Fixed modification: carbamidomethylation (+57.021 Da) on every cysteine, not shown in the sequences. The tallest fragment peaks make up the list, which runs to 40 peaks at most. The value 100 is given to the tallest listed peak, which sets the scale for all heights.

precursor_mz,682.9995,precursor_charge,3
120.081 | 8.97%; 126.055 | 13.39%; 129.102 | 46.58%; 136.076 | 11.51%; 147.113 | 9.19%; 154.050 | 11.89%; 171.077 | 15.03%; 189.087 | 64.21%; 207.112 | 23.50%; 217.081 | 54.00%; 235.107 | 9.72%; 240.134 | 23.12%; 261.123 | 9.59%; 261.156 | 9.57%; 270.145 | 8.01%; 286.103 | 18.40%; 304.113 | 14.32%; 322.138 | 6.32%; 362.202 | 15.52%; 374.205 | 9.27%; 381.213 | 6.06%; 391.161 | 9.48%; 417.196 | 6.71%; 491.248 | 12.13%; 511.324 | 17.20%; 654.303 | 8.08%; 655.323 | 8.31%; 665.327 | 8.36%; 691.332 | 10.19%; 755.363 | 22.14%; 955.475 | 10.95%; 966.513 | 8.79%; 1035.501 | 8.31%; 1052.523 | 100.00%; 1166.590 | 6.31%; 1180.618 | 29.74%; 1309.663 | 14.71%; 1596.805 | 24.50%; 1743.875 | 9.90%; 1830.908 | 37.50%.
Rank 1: SESFSSIEKPSITYETNK
Confidence in the match: very strong
Not ruled out: none
Modifications: none | Precursor error: -1.3 ppm | Bond coverage: 13 of 17 | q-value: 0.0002 | Neutral mass: 2045.977 Da | Order not shown by the fragments: S1-E2, S5-I7, S11-I12
Fragment matches:
- 120.081: imm. F
- 129.102: y1-H2O
- 136.076: imm. Y
- 147.113: y1
- 189.087: a2
- 207.112: internal-SF-CO
- 217.081: b2
- 235.107: internal-SF
- 261.156: y2
- 286.103: b3-H2O
- 304.113: b3
- 322.138: internal-SFS
- 362.202: y3
- 417.196: internal-SSIE
- 491.248: y4
- 654.303: y5
- 691.332: internal-PSITYE
- 755.363: y6
- 955.475: y8
- 1035.501: y9-NH3
- 1052.523: y9
- 1180.618: y10
- 1309.663: y11
- 1596.805: y14
- 1743.875: y15
- 1830.908: y16

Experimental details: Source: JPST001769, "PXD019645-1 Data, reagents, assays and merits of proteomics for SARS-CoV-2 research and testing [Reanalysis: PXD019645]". Protease used: trypsin. Analysis was carried out on Orbitrap Fusion Lumos.